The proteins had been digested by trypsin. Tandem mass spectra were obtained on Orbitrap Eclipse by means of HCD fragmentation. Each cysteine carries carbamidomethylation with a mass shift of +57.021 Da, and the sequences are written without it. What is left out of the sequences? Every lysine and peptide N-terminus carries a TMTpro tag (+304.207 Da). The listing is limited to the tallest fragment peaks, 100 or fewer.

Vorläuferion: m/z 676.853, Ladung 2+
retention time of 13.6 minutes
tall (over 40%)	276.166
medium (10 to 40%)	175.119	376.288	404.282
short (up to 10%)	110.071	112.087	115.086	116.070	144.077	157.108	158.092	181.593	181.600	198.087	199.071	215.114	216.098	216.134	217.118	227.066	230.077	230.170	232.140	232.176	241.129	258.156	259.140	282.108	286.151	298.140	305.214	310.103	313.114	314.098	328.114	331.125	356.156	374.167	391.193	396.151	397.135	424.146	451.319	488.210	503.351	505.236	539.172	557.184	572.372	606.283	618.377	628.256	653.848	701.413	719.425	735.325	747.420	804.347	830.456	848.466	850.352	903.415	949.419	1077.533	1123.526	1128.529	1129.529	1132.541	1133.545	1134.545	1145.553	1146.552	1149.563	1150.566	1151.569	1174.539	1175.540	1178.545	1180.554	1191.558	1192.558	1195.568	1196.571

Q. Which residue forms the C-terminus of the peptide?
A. R = arginine.

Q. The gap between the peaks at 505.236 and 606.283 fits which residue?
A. Subtraction gives 101.047, which matches the residue mass of threonine (T) (101.048).

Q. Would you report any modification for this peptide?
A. Yes, modified as follows: formylation on S3.

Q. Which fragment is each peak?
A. y2 276.17, y1 175.12, b1 404.28, a1 376.29, y1-NH3 158.09, y2-NH3 259.14, y5 606.28, cleaved tag 305.21, b2 503.35, b7 1077.53, b4 747.42, y2-H2O 258.16, y3-NH3 374.17, y4-NH3 488.21, b3 618.38, int(TND) 331.13, y3 391.19, R-NH3 immonium 112.09, b5 848.47, a4 719.43, y7 850.35, y8 949.42, int(TN) 216.10, y4 505.24, y1-H2O 157.11, int(ND) 230.08, int(TND-H2O) 313.11, b5-H2O 830.46, int(TN-H2O) 198.09, y6 735.33

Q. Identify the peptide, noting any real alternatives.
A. VVS[Formyl]ETNDTR
Estimated confidence: 0.90

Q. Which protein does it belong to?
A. Keratin, type I cytoskeletal 18 (Krt18, P05784), residues 411 to 419.

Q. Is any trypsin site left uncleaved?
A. No site was missed.

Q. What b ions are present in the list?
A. b1, b2, b3, b4, b5 and b7.

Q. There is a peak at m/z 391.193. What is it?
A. Ion: y3. m/z: 391.193. Corresponds to the last 3 residues (DTR), charge 1+.